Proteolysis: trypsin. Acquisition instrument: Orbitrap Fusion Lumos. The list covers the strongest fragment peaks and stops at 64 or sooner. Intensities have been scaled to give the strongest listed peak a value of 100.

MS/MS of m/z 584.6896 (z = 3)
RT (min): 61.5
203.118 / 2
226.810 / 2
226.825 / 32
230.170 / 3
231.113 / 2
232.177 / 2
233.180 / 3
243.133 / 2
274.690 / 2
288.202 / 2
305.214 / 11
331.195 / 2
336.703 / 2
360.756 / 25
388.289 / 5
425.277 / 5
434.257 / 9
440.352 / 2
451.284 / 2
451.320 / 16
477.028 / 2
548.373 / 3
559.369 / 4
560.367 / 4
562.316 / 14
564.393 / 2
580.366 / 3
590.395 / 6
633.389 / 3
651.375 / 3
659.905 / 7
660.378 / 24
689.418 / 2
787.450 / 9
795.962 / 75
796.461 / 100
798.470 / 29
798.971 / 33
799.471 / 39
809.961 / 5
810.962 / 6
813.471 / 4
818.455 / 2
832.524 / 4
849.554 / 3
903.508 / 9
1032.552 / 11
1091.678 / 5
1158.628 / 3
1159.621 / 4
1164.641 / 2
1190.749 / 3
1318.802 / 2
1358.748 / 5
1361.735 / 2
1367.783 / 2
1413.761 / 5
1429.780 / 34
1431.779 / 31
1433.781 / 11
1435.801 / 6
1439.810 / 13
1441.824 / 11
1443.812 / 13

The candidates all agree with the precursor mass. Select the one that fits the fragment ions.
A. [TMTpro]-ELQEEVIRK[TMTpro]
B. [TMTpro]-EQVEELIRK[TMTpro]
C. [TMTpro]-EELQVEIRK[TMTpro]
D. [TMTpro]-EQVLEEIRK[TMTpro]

D, sequence [TMTpro]-EQVLEEIRK[TMTpro].

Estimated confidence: near certain
Fragment annotation: 360.756 y3++ | 451.320 y1 | 562.316 b2 | 1032.552 b6 | 305.214 intact tag | 434.257 b1 | 903.508 b5 | 659.905 y8++ | 590.395 y2-NH3 | 1091.678 y6 | 425.277 y4++ | 832.524 y4-NH3 | 633.389 a3 | 1190.749 y7 | 849.554 y4 | 651.375 b8++ | 1318.802 y8